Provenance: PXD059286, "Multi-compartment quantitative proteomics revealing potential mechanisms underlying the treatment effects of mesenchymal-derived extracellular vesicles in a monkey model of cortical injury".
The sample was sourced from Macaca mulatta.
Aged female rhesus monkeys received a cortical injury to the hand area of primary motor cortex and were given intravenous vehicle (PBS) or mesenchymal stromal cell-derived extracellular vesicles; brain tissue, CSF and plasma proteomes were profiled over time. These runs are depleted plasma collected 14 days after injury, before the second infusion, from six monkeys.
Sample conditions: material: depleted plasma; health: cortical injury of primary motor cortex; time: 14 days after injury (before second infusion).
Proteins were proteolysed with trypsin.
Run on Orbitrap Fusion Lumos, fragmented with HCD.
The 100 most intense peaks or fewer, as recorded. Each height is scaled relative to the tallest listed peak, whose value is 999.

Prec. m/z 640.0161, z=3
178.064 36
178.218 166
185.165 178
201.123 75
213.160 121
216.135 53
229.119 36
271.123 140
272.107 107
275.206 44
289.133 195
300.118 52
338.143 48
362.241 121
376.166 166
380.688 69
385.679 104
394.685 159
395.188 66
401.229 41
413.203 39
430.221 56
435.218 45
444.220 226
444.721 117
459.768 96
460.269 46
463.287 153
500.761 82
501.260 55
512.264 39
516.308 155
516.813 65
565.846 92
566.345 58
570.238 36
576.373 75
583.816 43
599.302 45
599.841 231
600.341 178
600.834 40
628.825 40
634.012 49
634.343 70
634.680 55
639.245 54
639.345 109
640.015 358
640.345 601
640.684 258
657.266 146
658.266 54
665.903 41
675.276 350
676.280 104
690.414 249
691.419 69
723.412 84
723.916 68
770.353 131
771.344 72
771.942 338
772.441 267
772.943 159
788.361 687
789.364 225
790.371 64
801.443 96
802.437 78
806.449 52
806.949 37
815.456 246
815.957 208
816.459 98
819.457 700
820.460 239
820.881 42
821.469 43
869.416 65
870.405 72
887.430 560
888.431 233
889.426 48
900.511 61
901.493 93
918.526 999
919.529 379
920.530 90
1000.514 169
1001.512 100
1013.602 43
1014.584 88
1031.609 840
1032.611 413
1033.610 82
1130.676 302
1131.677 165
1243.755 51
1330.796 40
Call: C(cam)KSPN(deam)SIVIVENLTSKK [98%]
Theoretical neutral mass: 1917.0241 Da; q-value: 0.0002; Observed mass: 1917.026 Da; Order not fixed by the main ion series: C1-K2
Ions assigned:
918.526 → y8
1031.609 → y9
819.457 → y7
788.361 → b7
640.345 → precursor+++ M+1
887.430 → b8
1032.611 → y9 M+1
919.529 → y8 M+1
640.015 → precursor+++
675.276 → b6
771.942 → y14++
1130.676 → y10
772.441 → y14++ M+1
640.684 → precursor+++ M+2
690.414 → y6
815.456 → y15++
820.460 → y7 M+1
888.431 → b8 M+1
444.220 → b8++
789.364 → b7 M+1
815.957 → y15++ M+1
289.133 → b2
185.165 → internal IV-CO
1000.514 → b9
376.166 → b3
1131.677 → y10 M+1
394.685 → b7++
772.943 → y14++ M+2
516.308 → y9++
463.287 → y4
657.266 → b6-H2O
271.123 → b2-H2O
770.353 → b7-H2O
362.241 → y3
213.160 → internal IV
444.721 → b8++ M+1
272.107 → b2-NH3
676.280 → b6 M+1
385.679 → b7-H2O++
1001.512 → b9 M+1
816.459 → y15++ M+2
801.443 → y7-H2O
459.768 → y8++
901.493 → y8-NH3
565.846 → y10++
920.530 → y8 M+2
1014.584 → y9-NH3
723.412 → y13++
1033.610 → y9 M+2
500.761 → b9++
201.123 → internal SI
576.373 → y5
870.405 → b8-NH3
634.343 → precursor-NH3+++
691.419 → y6 M+1
723.916 → y13++ M+1
395.188 → b7++ M+1
869.416 → b8-H2O
516.813 → y9++ M+1
790.371 → b7 M+2
900.511 → y8-H2O
566.345 → y10++ M+1
634.680 → precursor-NH3+++ M+1
501.260 → b9++ M+1
658.266 → b6-H2O M+1
216.135 → internal KS
300.118 → internal SPN(deam)
806.449 → y15-H2O++
1243.755 → y11
634.012 → precursor-H2O+++
338.143 → b6++
460.269 → y8++ M+1
435.218 → b8-H2O++
275.206 → y2
1013.602 → y9-H2O
821.469 → y7 M+2
401.229 → y7-H2O++
665.903 → y12++
1330.796 → y12
413.203 → internal PN(deam)SI
806.949 → y15-H2O++ M+1
229.119 → internal VE
570.238 → b5-H2O